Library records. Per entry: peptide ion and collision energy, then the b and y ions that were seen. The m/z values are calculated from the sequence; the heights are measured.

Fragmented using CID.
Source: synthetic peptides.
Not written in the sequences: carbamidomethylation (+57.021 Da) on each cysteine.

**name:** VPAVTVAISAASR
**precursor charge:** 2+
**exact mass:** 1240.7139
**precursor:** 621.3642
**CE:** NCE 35
* mass=1142.653, height=20 (y(12))
* mass=1045.600, height=230 (y(11))
* mass=980.578, height=20 (b(11))
* mass=974.563, height=190 (y(10))
* mass=909.540, height=20 (b(10))
* mass=875.495, height=999 (y(9))
* mass=838.503, height=20 (b(9))
* mass=774.447, height=440 (y(8))
* mass=751.471, height=120 (b(8))
* mass=675.378, height=889 (y(7))
* mass=638.387, height=100 (b(7))
* mass=604.341, height=450 (y(6))
* mass=571.830, height=719 (y(12)^2+)
* mass=567.350, height=210 (b(6))
* mass=523.304, height=20 (y(11)^2+)
* mass=491.257, height=450 (y(5))
* mass=468.282, height=180 (b(5))
* mass=404.225, height=190 (y(4))
* mass=367.234, height=190 (b(4))
* mass=333.188, height=70 (y(3))
* mass=268.166, height=260 (b(3))
* mass=262.151, height=40 (y(2))
* mass=197.128, height=50 (b(2))

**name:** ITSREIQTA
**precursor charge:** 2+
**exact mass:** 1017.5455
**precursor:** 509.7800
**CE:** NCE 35
* mass=905.469, height=37 (y(8))
* mass=828.457, height=870 (b(7))
* mass=804.421, height=259 (y(7))
* mass=717.389, height=37 (y(6))
* mass=700.399, height=407 (b(6))
* mass=587.315, height=55 (b(5))
* mass=561.288, height=37 (y(5))
* mass=465.256, height=999 (b(8)^2+)
* mass=458.272, height=37 (b(4))
* mass=453.238, height=92 (y(8)^2+)
* mass=432.245, height=37 (y(4))
* mass=414.732, height=204 (b(7)^2+)
* mass=319.161, height=130 (y(3))
* mass=302.171, height=74 (b(3))
* mass=215.139, height=92 (b(2))
* mass=191.103, height=278 (y(2))

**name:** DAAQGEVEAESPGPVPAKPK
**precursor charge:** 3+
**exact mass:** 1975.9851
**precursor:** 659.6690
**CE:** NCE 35
* mass=895.968, height=619 (y(18)^2+)
* mass=860.449, height=569 (y(17)^2+)
* mass=796.420, height=999 (y(16)^2+)
* mass=767.909, height=80 (y(15)^2+)
* mass=703.388, height=120 (y(14)^2+)
* mass=653.854, height=20 (y(13)^2+)
* mass=589.332, height=20 (y(12)^2+)
* mass=572.231, height=20 (b(6))
* mass=553.814, height=10 (y(11)^2+)
* mass=540.350, height=30 (y(5))
* mass=489.293, height=30 (y(10)^2+)
* mass=445.777, height=20 (y(9)^2+)
* mass=443.298, height=10 (y(4))
* mass=386.167, height=50 (b(4))
* mass=368.739, height=10 (y(7)^2+)
* mass=270.679, height=10 (y(5)^2+)
* mass=258.108, height=70 (b(3))

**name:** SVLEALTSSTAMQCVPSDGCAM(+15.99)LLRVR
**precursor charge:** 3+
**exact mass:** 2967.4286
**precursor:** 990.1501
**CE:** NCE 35
* mass=1578.750, height=208 (b(15))
* mass=1489.761, height=28 (y(13))
* mass=1479.682, height=14 (b(14))
* mass=1397.666, height=28 (b(26)^2+)
* mass=1391.671, height=83 (y(25)^2+)
* mass=1390.693, height=42 (y(12))
* mass=1348.132, height=55 (b(25)^2+)
* mass=1335.129, height=69 (y(24)^2+)
* mass=1319.651, height=83 (b(13))
* mass=1293.640, height=97 (y(11))
* mass=1270.608, height=222 (y(23)^2+)
* mass=1235.089, height=513 (y(22)^2+)
* mass=1206.608, height=28 (y(10))
* mass=1191.593, height=166 (b(12))
* mass=1178.547, height=999 (y(21)^2+)
* mass=1128.024, height=846 (y(20)^2+)
* mass=1091.581, height=97 (y(9))
* mass=1084.508, height=777 (y(19)^2+)
* mass=1060.552, height=55 (b(11))
* mass=1040.992, height=541 (y(18)^2+)
* mass=1034.560, height=42 (y(8))
* mass=954.949, height=763 (y(16)^2+)
* mass=889.429, height=375 (y(15)^2+)
* mass=888.467, height=28 (b(9))
* mass=874.529, height=111 (y(7))
* mass=825.400, height=444 (y(14)^2+)
* mass=803.492, height=55 (y(6))
* mass=801.435, height=111 (b(8))
* mass=745.384, height=222 (y(13)^2+)
* mass=714.403, height=97 (b(7))
* mass=695.850, height=680 (y(12)^2+)
* mass=656.457, height=28 (y(5))
* mass=647.324, height=69 (y(11)^2+)
* mass=613.356, height=97 (b(6))
* mass=603.808, height=69 (y(10)^2+)
* mass=546.294, height=139 (y(9)^2+)
* mass=543.373, height=42 (y(4))
* mass=517.784, height=42 (y(8)^2+)
* mass=500.271, height=83 (b(5))
* mass=437.768, height=42 (y(7)^2+)
* mass=430.288, height=42 (y(3))
* mass=429.234, height=55 (b(4))
* mass=402.250, height=28 (y(6)^2+)
* mass=328.732, height=28 (y(5)^2+)

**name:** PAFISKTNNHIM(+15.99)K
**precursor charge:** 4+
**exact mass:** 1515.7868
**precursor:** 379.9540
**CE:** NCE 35
* mass=674.856, height=67 (y(11)^2+)
* mass=644.377, height=67 (b(6))
* mass=612.330, height=100 (b(11)^2+)
* mass=601.322, height=666 (y(10)^2+)
* mass=555.788, height=400 (b(10)^2+)
* mass=544.779, height=733 (y(9)^2+)
* mass=516.282, height=133 (b(5))
* mass=501.263, height=233 (y(8)^2+)
* mass=487.259, height=166 (b(9)^2+)
* mass=473.919, height=999 (y(12)^3+)
* mass=457.568, height=266 (b(12)^3+)
* mass=450.240, height=999 (y(11)^3+)
* mass=437.216, height=799 (y(7)^2+)
* mass=430.237, height=166 (b(8)^2+)
* mass=429.250, height=366 (b(4))
* mass=408.556, height=200 (b(11)^3+)
* mass=407.232, height=366 (y(3))
* mass=401.217, height=300 (y(10)^3+)
* mass=386.692, height=67 (y(6)^2+)
* mass=373.216, height=67 (b(7)^2+)
* mass=363.522, height=67 (y(9)^3+)
* mass=334.511, height=67 (y(8)^3+)
* mass=329.671, height=67 (y(5)^2+)
* mass=322.692, height=100 (b(6)^2+)
* mass=316.166, height=300 (b(3))
* mass=294.148, height=200 (y(2))
* mass=291.813, height=67 (y(7)^3+)
* mass=272.649, height=166 (y(4)^2+)
* mass=169.097, height=233 (b(2))
* mass=147.113, height=67 (y(1))

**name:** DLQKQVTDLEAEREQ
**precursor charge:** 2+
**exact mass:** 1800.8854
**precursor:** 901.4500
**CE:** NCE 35
* mass=1445.723, height=190 (y(12))
* mass=1370.680, height=100 (b(12))
* mass=1317.628, height=659 (y(11))
* mass=1241.637, height=60 (b(11))
* mass=1189.570, height=779 (y(10))
* mass=1170.600, height=120 (b(10))
* mass=1090.501, height=999 (y(9))
* mass=1041.557, height=100 (b(9))
* mass=989.453, height=350 (y(8))
* mass=928.473, height=350 (b(8))
* mass=874.427, height=799 (y(7))
* mass=843.936, height=709 (y(14)^2+)
* mass=828.415, height=250 (b(14)^2+)
* mass=813.446, height=90 (b(7))
* mass=787.394, height=160 (y(13)^2+)
* mass=763.894, height=200 (b(13)^2+)
* mass=761.342, height=330 (y(6))
* mass=723.365, height=470 (y(12)^2+)
* mass=712.399, height=250 (b(6))
* mass=685.844, height=40 (b(12)^2+)
* mass=632.300, height=420 (y(5))
* mass=613.330, height=240 (b(5))
* mass=595.288, height=130 (y(10)^2+)
* mass=585.804, height=20 (b(10)^2+)
* mass=561.263, height=120 (y(4))
* mass=485.272, height=50 (b(4))
* mass=432.220, height=150 (y(3))
* mass=357.177, height=100 (b(3))

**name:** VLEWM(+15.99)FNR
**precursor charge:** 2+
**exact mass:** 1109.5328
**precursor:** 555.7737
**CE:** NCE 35
* mass=1011.472, height=40 (y(7))
* mass=936.428, height=40 (b(7))
* mass=898.388, height=999 (y(6))
* mass=822.385, height=50 (b(6))
* mass=769.345, height=669 (y(5))
* mass=675.317, height=90 (b(5))
* mass=583.266, height=230 (y(4))
* mass=528.282, height=90 (b(4))
* mass=506.239, height=200 (y(7)^2+)
* mass=449.697, height=170 (y(6)^2+)
* mass=436.230, height=260 (y(3))
* mass=385.176, height=20 (y(5)^2+)
* mass=342.202, height=150 (b(3))
* mass=292.136, height=10 (y(4)^2+)
* mass=289.162, height=110 (y(2))
* mass=213.160, height=310 (b(2))
* mass=175.119, height=30 (y(1))

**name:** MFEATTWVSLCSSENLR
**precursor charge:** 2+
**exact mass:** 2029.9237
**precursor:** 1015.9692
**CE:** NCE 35
* mass=1856.819, height=40 (b(16))
* mass=1752.822, height=10 (y(15))
* mass=1743.735, height=10 (b(15))
* mass=1629.692, height=20 (b(14))
* mass=1623.780, height=30 (y(14))
* mass=1552.742, height=40 (y(13))
* mass=1500.650, height=30 (b(13))
* mass=1451.695, height=130 (y(12))
* mass=1413.618, height=30 (b(12))
* mass=1350.647, height=240 (y(11))
* mass=1326.586, height=70 (b(11))
* mass=1166.555, height=90 (b(10))
* mass=1164.568, height=460 (y(10))
* mass=1065.499, height=999 (y(9))
* mass=1053.471, height=30 (b(9))
* mass=978.467, height=180 (y(8))
* mass=966.439, height=180 (b(8))
* mass=950.449, height=50 (y(16)^2+)
* mass=876.915, height=60 (y(15)^2+)
* mass=867.371, height=100 (b(7))
* mass=865.383, height=500 (y(7))
* mass=812.393, height=20 (y(14)^2+)
* mass=776.875, height=30 (y(13)^2+)
* mass=705.353, height=230 (y(6))
* mass=681.291, height=30 (b(6))
* mass=618.321, height=140 (y(5))
* mass=580.244, height=20 (b(5))
* mass=531.289, height=80 (y(4))
* mass=479.196, height=40 (b(4))
* mass=408.159, height=20 (b(3))
* mass=402.246, height=60 (y(3))

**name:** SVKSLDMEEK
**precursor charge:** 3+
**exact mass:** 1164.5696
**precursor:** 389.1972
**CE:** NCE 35
* mass=851.382, height=20 (y(7))
* mass=651.265, height=90 (y(5))
* mass=630.346, height=170 (b(6))
* mass=539.776, height=80 (y(9)^2+)
* mass=536.238, height=270 (y(4))
* mass=515.319, height=70 (b(5))
* mass=510.239, height=30 (b(9)^2+)
* mass=490.242, height=999 (y(8)^2+)
* mass=445.718, height=60 (b(8)^2+)
* mass=426.194, height=10 (y(7)^2+)
* mass=405.198, height=150 (y(3))
* mass=402.235, height=30 (b(4))
* mass=382.678, height=310 (y(6)^2+)
* mass=381.197, height=320 (b(7)^2+)
* mass=326.136, height=300 (y(5)^2+)
* mass=315.203, height=230 (b(3))
* mass=276.155, height=90 (y(2))
* mass=268.623, height=130 (y(4)^2+)
* mass=258.163, height=60 (b(5)^2+)
* mass=203.103, height=10 (y(3)^2+)
* mass=201.621, height=20 (b(4)^2+)
* mass=187.108, height=190 (b(2))
* mass=147.113, height=40 (y(1))